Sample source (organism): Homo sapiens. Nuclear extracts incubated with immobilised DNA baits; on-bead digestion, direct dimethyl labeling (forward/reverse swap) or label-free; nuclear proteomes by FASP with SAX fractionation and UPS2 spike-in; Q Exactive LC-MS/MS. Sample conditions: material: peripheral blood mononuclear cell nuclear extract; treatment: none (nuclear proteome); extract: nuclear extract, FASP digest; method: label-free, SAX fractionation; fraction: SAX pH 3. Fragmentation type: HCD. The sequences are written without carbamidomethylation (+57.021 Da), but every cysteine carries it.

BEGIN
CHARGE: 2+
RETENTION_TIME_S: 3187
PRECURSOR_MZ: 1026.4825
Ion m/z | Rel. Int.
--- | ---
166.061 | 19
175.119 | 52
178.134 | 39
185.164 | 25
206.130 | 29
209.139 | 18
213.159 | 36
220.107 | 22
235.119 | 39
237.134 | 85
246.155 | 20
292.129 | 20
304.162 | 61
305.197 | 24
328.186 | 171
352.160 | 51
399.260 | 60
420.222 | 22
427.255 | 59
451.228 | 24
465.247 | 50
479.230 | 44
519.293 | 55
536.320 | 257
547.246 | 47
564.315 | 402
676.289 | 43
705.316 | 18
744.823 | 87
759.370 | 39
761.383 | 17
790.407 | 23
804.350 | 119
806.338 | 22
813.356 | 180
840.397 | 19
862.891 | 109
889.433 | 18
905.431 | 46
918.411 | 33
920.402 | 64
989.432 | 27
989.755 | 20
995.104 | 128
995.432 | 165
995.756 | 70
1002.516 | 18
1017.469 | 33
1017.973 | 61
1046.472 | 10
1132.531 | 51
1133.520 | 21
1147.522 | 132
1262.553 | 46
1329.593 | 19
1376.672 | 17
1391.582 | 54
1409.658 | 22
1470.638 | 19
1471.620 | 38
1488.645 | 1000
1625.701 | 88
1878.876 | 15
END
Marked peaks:
175.119,y_1 +R
304.162,y_2 +E
547.246,y_4 +NE
676.289,y_5 +E
918.411,y_7 +LE
1046.472,y_8 +Q
1147.522,y_9 +T
1262.553,y_10 +D
1391.582,y_11 +E
1488.645,y_12 +P
744.823,y_12++
1625.701,y_13 +H
813.356,y_13++
862.891,y_14++ +V
920.402,y_15++ +D
213.159,b_2 +LV
328.186,b_3 +D
427.255,b_4 +V
564.315,b_5 +H
790.407,b_7 +PE
905.431,b_8 +D
1376.672,b_12
1470.638,y_12-H2O
1471.620,y_12-NH3
804.350,y_13-H2O++
185.164,a_2
399.260,a_4
536.320,a_5
1017.469,precursor-H2O++
1017.973,precursor-NH3++
209.139,int. VH-CO
235.119,int. HP
237.134,int. VH
352.160,int. DVH
451.228,int. VDVH
Peptide call: LVDVHPEDTQLEENEER
Posterior probability: 99%
PTMs: none; Monoisotopic mass: 2050.9443 Da; Intensity explained: 78%; Bonds covered: 13 of 16; Observed mass: 2050.950 Da